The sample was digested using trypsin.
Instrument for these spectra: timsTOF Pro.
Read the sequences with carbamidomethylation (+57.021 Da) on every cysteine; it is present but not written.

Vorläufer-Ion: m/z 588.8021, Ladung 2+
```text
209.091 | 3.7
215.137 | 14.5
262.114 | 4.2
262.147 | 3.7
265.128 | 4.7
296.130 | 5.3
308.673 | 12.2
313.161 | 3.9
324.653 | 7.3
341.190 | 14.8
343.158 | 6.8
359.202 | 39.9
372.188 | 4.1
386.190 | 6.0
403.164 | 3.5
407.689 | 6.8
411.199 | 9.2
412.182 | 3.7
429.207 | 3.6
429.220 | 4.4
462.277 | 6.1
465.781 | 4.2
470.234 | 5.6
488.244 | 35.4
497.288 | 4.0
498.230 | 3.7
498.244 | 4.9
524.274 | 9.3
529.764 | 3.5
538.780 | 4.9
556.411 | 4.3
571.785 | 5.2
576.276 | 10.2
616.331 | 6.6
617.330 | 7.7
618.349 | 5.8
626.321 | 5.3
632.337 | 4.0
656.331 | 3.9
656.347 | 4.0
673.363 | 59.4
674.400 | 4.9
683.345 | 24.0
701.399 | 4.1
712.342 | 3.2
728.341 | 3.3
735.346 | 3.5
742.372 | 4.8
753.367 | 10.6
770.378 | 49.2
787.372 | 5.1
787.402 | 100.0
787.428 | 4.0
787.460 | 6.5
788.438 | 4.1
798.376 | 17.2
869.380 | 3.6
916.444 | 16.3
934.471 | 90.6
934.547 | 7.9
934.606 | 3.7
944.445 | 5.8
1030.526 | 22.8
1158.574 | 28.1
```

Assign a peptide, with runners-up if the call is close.
ELFNGKEPSR
Probability: 99%

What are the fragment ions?
215.137: a2 | 262.147: y2 | 308.673: y5^2 | 341.190: y3-18 | 359.202: y3 | 372.188: b3-18 | 429.207: internal NGKE | 470.234: y4-18 | 488.244: y4 | 656.331: y6-17 | 673.363: y6 | 770.378: y7-17 | 787.402: y7 | 934.471: y8 | 1030.526: y9-17